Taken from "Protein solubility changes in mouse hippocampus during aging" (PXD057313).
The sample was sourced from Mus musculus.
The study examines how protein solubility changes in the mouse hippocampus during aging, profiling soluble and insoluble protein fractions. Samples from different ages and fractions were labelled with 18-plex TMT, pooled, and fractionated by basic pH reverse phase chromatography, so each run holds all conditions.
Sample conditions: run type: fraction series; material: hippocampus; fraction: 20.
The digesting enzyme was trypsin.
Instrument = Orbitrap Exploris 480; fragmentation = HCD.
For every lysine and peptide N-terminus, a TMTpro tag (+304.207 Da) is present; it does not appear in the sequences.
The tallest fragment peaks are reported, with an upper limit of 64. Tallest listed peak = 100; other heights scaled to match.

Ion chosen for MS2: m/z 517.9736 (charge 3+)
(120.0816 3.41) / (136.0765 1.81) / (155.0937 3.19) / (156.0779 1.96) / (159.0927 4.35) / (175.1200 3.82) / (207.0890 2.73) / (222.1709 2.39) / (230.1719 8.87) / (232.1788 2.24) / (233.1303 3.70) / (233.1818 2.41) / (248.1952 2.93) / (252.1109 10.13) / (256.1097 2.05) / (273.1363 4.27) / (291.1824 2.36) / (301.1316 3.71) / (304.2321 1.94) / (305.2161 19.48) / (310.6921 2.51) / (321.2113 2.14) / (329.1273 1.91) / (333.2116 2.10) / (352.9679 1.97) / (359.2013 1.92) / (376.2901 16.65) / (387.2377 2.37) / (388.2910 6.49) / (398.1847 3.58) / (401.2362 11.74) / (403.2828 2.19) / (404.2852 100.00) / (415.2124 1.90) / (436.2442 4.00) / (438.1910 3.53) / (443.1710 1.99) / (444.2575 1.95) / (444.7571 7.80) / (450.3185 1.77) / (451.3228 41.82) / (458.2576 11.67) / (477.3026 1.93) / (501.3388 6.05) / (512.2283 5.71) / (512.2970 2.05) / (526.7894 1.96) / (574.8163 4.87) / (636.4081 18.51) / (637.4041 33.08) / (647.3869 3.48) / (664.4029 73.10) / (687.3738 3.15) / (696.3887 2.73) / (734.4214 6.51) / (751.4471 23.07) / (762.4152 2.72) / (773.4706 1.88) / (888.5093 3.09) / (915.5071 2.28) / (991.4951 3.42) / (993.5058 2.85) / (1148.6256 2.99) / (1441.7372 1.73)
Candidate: VPYHNWK
Conf.: 99%
Close rivals: none
Modified residues: only the fixed ones; Calculated monoisotopic mass: 1550.8855 Da; Precursor error: +8.7 ppm; Intensity explained: 81%; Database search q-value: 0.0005; Neutral mass: 1550.899 Da; Residues whose order the peaks leave open: none
Peak annotations: Y immonium (136.08), W immonium (159.09), internal HN (252.11), internal YH-CO (273.14), internal YH (301.13), intact tag (305.22), y2-NH3^2 (310.69), a1 (376.29), internal PYH (398.18), b4^2 (401.24), b1 (404.29), y4-NH3^2 (436.24), internal HNW (438.19), y4^2 (444.76), y1 (451.32), b5^2 (458.26), b2 (501.34), internal PYHN (512.23), p-NH3^3 (512.30), y6^2 (574.82), a3 (636.41), y2 (637.40), b3 (664.40), y3-NH3 (734.42), y3 (751.45), y4 (888.51), b5 (915.51), y6 (1148.63)